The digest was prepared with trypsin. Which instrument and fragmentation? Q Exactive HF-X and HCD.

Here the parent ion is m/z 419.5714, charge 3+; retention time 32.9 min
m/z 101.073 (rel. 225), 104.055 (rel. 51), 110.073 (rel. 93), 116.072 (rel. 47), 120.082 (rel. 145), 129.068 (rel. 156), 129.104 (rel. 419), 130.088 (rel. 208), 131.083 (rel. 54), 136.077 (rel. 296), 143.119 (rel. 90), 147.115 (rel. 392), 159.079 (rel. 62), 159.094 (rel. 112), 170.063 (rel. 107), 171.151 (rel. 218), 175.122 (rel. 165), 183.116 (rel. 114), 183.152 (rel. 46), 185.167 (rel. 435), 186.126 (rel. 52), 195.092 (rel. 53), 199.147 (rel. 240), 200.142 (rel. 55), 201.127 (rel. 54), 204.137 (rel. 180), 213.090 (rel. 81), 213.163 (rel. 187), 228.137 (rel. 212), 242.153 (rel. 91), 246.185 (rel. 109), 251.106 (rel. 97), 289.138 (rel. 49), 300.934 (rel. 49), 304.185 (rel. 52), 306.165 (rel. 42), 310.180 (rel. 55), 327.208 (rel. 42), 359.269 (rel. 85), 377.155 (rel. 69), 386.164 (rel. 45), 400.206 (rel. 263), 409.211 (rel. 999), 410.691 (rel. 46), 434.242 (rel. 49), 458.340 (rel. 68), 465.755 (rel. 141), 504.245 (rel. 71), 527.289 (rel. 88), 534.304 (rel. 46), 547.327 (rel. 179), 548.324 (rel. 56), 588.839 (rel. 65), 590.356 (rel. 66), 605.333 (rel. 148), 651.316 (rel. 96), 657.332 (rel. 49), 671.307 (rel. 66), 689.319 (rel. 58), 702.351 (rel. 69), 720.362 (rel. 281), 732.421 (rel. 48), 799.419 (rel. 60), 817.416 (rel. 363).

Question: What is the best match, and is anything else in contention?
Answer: GAVVLPN[+0.9840]GTGKDK
Match probability: 99%

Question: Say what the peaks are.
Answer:
y1 +K 147.115
y6 605.333
y7 +N[+0.9840] 720.362
y8 +P 817.416
y8++ 409.211
y9++ +L 465.755
b2 +GA 129.068
b3 +V 228.137
b4 +V 327.208
y1-H2O 129.104
y1-NH3 130.088
y7-H2O 702.351
y8-H2O++ 400.206
a2 101.073
a3 200.142
int. GT-CO 131.083
int. GT 159.079
int. VV-CO 171.151
int. VL-CO 185.167
int. GK 186.126
int. VV 199.147
int. PN[+0.9840] 213.090
int. VL 213.163

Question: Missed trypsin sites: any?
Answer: 1, located after K11.

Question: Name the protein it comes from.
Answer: Large ribosomal subunit protein uL1 (rplA, A0AB35G256, Leuconostoc gelidum), residues 62 to 74 (other genes whose proteins hold it: 1).

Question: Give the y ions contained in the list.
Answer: y1, y6, y7, y8 and y9.

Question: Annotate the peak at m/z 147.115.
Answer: The ion y1 gives the peak at m/z 147.115; it corresponds to the last residue (K), charge 1+.